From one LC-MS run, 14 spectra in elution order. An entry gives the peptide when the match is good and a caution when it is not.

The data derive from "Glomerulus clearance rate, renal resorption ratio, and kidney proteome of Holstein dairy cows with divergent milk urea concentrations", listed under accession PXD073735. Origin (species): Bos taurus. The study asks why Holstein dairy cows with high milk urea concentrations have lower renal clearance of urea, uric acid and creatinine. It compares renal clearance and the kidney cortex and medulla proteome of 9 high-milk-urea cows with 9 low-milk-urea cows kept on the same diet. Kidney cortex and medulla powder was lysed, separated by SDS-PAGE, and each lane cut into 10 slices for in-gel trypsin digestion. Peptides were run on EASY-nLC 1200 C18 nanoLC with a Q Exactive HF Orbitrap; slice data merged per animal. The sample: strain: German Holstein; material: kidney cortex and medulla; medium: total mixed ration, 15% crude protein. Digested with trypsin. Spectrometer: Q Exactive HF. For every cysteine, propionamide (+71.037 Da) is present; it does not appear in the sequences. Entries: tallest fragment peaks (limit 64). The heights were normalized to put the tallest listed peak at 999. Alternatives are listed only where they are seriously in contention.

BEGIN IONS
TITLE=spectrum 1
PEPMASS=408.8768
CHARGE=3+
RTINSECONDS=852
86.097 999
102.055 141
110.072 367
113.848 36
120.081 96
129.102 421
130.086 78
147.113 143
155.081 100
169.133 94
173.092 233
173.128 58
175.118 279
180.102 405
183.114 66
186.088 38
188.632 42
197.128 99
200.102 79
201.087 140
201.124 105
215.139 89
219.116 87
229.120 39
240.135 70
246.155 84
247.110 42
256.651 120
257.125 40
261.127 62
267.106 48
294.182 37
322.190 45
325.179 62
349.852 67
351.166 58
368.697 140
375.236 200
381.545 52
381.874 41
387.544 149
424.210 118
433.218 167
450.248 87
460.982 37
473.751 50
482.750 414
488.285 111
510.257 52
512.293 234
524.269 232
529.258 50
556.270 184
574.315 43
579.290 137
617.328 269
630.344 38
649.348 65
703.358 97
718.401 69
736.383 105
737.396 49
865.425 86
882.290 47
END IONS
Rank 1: LM(ox)VESHHSLR, probability 99%
Formula: C51H85N17O16S
Peaks accounted for: 86.097 is imm. L/I | 482.750 is y8(2+) | 110.072 is imm. H | 175.118 is y1 | 512.293 is y4 | 524.269 is y9-CH4SO(2+) | 375.236 is y3 | 556.270 is y9(2+) | 433.218 is y7(2+) | 387.544 is p-CH4SO(3+) | 102.055 is imm. E | 368.697 is y6(2+) | 256.651 is y4(2+) | 424.210 is y7-H2O(2+) | 736.383 is y6 | 201.124 is internal SL | 197.128 is b2-CH4SO | 219.116 is internal M(ox)V-CO | 865.425 is y7 | 183.114 is internal SL-H2O | 649.348 is y5 | 325.179 is y5(2+) | 261.127 is b2 | 173.128 is internal SL-CO | 473.751 is y8-H2O(2+) | 247.110 is internal M(ox)V | 229.120 is internal VE

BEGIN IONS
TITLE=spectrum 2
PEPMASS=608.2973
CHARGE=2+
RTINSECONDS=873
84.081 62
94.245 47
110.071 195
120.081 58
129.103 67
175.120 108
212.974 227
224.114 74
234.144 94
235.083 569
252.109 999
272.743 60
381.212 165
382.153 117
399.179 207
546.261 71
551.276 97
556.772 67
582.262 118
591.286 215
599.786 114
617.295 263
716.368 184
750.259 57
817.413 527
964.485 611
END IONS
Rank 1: NHFTVAQNER, probability 99%
Formula: C51H78N18O17
Peaks accounted for: 252.109 is b2 | 964.485 is y8 | 235.083 is b2-NH3 | 817.413 is y7 | 617.295 is y5 | 399.179 is b3 | 110.071 is imm. H | 716.368 is y6 | 582.262 is b5-NH3 | 382.153 is b3-NH3 | 599.786 is p-NH3(2+) | 175.120 is y1 | 551.276 is y9(2+) | 224.114 is a2 | 546.261 is y4 | 120.081 is imm. F

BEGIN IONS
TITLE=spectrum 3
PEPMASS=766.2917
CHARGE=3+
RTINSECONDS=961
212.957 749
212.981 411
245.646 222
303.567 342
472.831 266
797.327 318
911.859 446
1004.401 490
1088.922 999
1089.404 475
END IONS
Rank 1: CDGQNDCGDRSDEENCAPR, probability 60%
Peaks accounted for: 1004.401 is y8 | 911.859 is y15(2+) | 797.327 is y13(2+)

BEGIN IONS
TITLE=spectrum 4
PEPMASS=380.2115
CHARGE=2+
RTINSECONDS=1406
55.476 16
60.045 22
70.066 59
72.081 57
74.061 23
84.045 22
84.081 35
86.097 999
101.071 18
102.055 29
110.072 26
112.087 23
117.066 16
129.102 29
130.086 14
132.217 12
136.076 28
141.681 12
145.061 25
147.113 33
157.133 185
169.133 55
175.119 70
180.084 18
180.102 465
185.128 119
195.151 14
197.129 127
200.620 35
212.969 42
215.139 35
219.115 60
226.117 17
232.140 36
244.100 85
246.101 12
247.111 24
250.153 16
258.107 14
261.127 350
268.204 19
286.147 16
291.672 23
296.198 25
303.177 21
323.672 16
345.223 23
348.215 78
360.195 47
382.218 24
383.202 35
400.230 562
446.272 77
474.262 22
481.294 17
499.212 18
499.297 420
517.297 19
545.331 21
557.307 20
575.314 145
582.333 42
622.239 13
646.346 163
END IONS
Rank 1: LM(ox)VPAGR, probability 99%
Formula: C32H58N10O9S
Peaks accounted for: 86.097 is imm. L/I | 400.230 is y4 | 499.297 is y5 | 261.127 is b2 | 197.129 is b2-CH4SO | 348.215 is p-CH4SO(2+) | 175.119 is y1 | 219.115 is internal M(ox)V-CO | 70.066 is imm. P | 72.081 is imm. V | 360.195 is b3 | 582.333 is y6-CH4SO | 232.140 is y2 | 383.202 is y4-NH3 | 200.620 is y4(2+) | 296.198 is b3-CH4SO | 247.111 is internal M(ox)V | 382.218 is y4-H2O | 112.087 is imm. R-NH3 | 291.672 is y6-CH4SO(2+) | 303.177 is y3 | 226.117 is internal PAG | 250.153 is y5(2+) | 286.147 is y3-NH3 | 323.672 is y6(2+)

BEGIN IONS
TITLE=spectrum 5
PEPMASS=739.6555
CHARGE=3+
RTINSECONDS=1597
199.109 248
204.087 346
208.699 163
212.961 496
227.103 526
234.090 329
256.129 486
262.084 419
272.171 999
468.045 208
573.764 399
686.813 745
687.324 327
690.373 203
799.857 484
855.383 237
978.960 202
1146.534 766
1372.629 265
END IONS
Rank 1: SCVEEPEPEPEATEGDGDKK, probability 60%
Peaks accounted for: 1146.534 is y11 | 686.813 is y13(2+) | 227.103 is internal EP | 799.857 is y15(2+) | 262.084 is b2 | 573.764 is y11(2+) | 234.090 is a2 | 1372.629 is y13 | 199.109 is internal EP-CO | 855.383 is y16-H2O(2+)

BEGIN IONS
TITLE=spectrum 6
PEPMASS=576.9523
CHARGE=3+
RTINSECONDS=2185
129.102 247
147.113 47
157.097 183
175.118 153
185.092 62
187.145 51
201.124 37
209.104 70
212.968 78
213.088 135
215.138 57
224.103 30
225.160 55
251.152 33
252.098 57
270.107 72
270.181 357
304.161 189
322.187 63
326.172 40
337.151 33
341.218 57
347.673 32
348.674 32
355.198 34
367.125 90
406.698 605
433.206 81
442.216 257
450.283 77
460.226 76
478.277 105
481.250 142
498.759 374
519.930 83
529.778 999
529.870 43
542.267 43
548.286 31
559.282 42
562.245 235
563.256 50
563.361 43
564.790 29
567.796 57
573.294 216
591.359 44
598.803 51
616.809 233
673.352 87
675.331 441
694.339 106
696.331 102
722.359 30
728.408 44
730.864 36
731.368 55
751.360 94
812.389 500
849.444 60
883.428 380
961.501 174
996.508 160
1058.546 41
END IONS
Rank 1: NGPDLSSPPLGPHGGNGR, probability 99%
Formula: C72H113N25O25
Peaks accounted for: 529.778 is y11(2+) | 616.809 is y13(2+) | 573.294 is y12(2+) | 961.501 is y10 | 175.118 is y1 | 481.250 is y10(2+) | 694.339 is y7 | 751.360 is y8 | 367.125 is b4-NH3 | 673.352 is y14(2+) | 519.930 is y16(3+) | 460.226 is y5 | 270.107 is internal GPD | 252.098 is b3-NH3 | 731.368 is y15(2+)+i | 1058.546 is y11 | 326.172 is internal PDL | 730.864 is y15(2+) | 347.673 is y7(2+) | 722.359 is y15-NH3(2+)

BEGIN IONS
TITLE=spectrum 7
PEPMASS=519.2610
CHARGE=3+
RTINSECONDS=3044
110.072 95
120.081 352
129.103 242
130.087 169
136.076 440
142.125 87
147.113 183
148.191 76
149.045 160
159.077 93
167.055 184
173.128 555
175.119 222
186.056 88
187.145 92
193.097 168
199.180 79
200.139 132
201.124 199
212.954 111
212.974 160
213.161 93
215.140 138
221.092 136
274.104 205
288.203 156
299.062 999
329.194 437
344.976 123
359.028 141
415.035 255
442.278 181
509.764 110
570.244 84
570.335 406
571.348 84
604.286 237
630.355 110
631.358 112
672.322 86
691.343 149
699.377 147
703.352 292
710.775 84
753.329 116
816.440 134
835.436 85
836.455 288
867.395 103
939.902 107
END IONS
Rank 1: TGDLGDINAEQLPGR, probability 99%
Formula: C64H106N20O25
Peaks accounted for: 329.194 is y3 | 570.335 is y5 | 175.119 is y1 | 274.104 is b3 | 442.278 is y4 | 699.377 is y6 | 159.077 is b2 | 672.322 is b7

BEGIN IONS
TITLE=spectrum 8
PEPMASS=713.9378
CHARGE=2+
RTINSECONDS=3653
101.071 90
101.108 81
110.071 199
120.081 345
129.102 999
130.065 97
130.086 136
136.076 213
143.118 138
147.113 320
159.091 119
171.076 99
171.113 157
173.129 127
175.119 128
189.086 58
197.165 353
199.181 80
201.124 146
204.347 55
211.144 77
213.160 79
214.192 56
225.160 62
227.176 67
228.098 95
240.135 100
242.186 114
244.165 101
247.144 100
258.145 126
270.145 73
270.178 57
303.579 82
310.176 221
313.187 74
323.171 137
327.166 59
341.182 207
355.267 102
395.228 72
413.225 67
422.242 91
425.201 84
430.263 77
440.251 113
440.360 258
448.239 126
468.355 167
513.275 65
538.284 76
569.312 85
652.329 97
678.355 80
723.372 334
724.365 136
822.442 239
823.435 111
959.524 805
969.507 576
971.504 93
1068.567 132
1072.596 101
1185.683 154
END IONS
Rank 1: KILIPALMVTAEK, probability 99%
Formula: C66H119N15O17S
Peaks accounted for: 129.102 is y1-H2O | 959.524 is y9 | 147.113 is y1 | 440.360 is a4 | 468.355 is b4 | 1185.683 is y11 | 130.086 is y1-NH3 | 258.145 is y2-H2O | 448.239 is y4 | 242.186 is b2 | 355.267 is b3 | 1072.596 is y10 | 101.108 is a1 | 678.355 is y6 | 225.160 is b2-NH3 | 214.192 is a2
Likely also present: LGSTVFVANLDYK [z=2] - 171.113 is b2 | 310.176 is y2 | 425.201 is y3 | 538.284 is y4 | 652.329 is y5 | 969.507 is y8 | 1068.567 is y9

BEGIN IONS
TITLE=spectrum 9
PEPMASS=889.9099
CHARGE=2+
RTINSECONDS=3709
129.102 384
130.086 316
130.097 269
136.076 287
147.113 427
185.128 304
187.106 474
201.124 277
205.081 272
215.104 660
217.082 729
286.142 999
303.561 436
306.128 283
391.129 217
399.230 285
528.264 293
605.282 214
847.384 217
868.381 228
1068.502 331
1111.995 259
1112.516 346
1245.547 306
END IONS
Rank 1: DVALESQLQNM(ox)EVTDA, probability 90%
Formula: C72H119N19O31S
Peaks accounted for: 286.142 is b3 | 215.104 is b2 | 187.106 is a2 | 528.264 is b5 | 399.230 is b4 | 306.128 is y3 | 205.081 is y2 | 391.129 is internal NM(ox)E

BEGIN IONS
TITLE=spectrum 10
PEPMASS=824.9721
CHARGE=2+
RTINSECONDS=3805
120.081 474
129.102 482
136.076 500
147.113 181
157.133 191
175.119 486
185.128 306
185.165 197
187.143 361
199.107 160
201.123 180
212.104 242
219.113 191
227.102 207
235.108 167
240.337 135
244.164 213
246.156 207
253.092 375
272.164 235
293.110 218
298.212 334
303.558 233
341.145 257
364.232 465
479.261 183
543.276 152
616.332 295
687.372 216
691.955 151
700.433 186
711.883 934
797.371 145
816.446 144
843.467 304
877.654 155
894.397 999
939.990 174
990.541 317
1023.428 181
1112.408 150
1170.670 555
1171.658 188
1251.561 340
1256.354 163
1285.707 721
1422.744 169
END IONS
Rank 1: LLHDSGLNVIVLEAR, probability 90%
Formula: C73H125N21O22
Peaks accounted for: 711.883 is y13(2+) | 1285.707 is y12 | 1170.670 is y11 | 175.119 is y1 | 364.232 is b3 | 246.156 is y2 | 700.433 is y6 | 479.261 is b4 | 1422.744 is y13 | 816.446 is p-NH3(2+)

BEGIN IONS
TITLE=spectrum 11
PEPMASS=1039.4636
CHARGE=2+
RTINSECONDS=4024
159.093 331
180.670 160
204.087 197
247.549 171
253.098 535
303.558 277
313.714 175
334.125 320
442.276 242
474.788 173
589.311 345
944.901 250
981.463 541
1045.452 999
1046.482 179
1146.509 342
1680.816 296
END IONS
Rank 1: WM(ox)LGAEDLTPEDDM(ox)PIGR, probability 90%
Formula: C88H136N22O32S2
Peaks accounted for: 1045.452 is y9 | 981.463 is y9-CH4SO | 589.311 is y5 | 1146.509 is y10 | 159.093 is imm. W | 334.125 is b2 | 442.276 is y4

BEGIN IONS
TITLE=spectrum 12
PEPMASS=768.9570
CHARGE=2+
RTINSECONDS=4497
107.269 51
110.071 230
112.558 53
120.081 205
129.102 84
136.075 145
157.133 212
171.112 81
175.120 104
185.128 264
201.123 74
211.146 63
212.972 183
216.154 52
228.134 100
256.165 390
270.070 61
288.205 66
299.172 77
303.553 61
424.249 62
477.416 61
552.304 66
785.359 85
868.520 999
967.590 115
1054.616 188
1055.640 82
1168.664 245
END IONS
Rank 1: ALALNSVPLQLELR, probability 99%
Formula: C69H121N19O20
Peaks accounted for: 868.520 is y7 | 256.165 is b3 | 185.128 is b2 | 1168.664 is y10 | 157.133 is a2 | 1054.616 is y9 | 967.590 is y8 | 175.120 is y1 | 228.134 is internal LN | 299.172 is internal ALN | 288.205 is y2 | 552.304 is b6-H2O | 211.146 is internal PL

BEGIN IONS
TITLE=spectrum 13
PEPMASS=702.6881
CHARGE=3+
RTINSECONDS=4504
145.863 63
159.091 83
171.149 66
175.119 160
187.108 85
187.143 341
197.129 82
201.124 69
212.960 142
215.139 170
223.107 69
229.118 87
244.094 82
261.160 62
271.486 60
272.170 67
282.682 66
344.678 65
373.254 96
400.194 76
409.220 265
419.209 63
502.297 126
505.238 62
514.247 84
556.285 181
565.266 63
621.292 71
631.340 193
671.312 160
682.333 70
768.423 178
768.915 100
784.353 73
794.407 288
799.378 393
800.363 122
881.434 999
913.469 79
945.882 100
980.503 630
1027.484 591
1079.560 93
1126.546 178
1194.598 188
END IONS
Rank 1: HSAIFDQLDVVSYEEVVR, probability 99%
Formula: C94H144N24O31
Peaks accounted for: 881.434 is y7 | 980.503 is y8 | 1027.484 is b9 | 799.378 is b7 | 794.407 is y6 | 409.220 is b4 | 631.340 is y5 | 1194.598 is y10 | 556.285 is b5 | 1126.546 is b10 | 671.312 is b6 | 175.119 is y1 | 502.297 is y4 | 373.254 is y3 | 1079.560 is y9 | 229.118 is internal LD | 187.108 is internal VS | 514.247 is b9(2+) | 244.094 is internal DQ | 400.194 is b7(2+) | 201.124 is internal LD-CO | 261.160 is internal IF | 505.238 is b9-H2O(2+)

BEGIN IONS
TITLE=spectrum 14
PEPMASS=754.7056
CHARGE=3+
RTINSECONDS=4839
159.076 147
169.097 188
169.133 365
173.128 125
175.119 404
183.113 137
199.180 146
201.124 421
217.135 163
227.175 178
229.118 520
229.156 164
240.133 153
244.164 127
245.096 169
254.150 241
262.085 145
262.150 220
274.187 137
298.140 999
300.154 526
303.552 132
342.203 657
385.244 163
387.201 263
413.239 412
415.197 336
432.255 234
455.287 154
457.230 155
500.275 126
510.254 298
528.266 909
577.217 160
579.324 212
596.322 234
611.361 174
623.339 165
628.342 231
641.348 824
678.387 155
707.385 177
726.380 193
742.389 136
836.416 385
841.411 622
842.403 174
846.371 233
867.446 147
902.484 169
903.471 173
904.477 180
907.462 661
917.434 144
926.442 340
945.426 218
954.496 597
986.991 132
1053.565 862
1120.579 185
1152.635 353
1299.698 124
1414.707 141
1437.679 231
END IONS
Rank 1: GTLDFGADADFVVLDDSLHVR, probability 99%
Formula: C100H152N26O34
Peaks accounted for: 1053.565 is y9 | 641.348 is y11-H2O(2+) | 841.411 is y7 | 954.496 is y8 | 175.119 is y1 | 836.416 is y15(2+) | 1152.635 is y10 | 254.150 is b3-H2O | 726.380 is y6 | 611.361 is y5 | 159.076 is b2 | 274.187 is y2 | 244.164 is a3 | 1299.698 is y11